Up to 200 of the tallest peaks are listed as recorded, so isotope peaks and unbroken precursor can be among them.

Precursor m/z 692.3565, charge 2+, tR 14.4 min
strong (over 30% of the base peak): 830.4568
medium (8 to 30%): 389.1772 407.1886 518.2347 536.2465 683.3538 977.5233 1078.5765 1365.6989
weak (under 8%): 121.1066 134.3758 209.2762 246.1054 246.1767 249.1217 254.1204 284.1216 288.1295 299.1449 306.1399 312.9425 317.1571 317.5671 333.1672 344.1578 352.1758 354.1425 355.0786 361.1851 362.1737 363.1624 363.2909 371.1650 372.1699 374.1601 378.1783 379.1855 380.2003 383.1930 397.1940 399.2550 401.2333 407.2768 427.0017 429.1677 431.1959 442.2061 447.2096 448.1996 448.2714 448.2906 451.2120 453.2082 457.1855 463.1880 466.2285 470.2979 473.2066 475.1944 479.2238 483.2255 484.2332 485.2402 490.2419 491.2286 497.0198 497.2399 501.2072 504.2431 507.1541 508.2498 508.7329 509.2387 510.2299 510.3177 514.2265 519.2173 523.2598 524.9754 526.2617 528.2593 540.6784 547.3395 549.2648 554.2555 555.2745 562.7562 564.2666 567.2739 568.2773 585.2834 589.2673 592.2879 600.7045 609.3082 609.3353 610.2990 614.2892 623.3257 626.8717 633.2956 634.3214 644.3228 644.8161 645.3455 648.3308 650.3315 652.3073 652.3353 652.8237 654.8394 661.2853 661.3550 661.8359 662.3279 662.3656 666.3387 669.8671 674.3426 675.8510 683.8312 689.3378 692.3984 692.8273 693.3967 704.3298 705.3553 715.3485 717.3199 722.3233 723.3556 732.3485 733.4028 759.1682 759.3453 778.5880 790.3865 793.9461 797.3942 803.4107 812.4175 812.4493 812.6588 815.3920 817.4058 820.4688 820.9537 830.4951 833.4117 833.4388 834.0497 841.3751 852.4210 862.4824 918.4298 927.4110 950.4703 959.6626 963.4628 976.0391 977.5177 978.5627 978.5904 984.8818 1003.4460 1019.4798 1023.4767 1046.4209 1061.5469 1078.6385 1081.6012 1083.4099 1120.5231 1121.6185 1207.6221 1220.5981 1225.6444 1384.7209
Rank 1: GTFTFPADVTTVK
Est. probability: 99%
Mods: none
Share of listed intensity explained: 60%
Cleavages seen: 8 of 12
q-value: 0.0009
Observed mass: 1382.698 Da
Peptide ends: one end was not made by the enzyme
Stretches of unproven order: G1-T2, A7-D8, V12-K13
Peaks accounted for:
ion	m/z
y2	246.1767
internal-TF	249.1217
internal-PAD	284.1216
b3-H2O	288.1295
b3	306.1399
b4-H2O	389.1772
internal-VTTV	401.2333
b4	407.1886
y4	448.2714
internal-PADVT	484.2332
a5	526.2617
b5-H2O	536.2465
y5	547.3395
b5	554.2555
internal-PADVTT	585.2834
b6-H2O	633.2956
y6-NH3	645.3455
y12-H2O(2+)	654.8394
precursor-H2O(2+)	683.3538
b7-H2O	704.3298
y7	733.4028
y8-H2O	812.4493
y8	830.4568
b9-H2O	918.4298
y9	977.5233
b10-H2O	1019.4798
y10-NH3	1061.5469
y10	1078.5765
b11-H2O	1120.5231
y11-H2O	1207.6221
y11	1225.6444

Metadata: Enzyme: trypsin. The instrument was timsTOF Pro, and the fragmentation method was CID.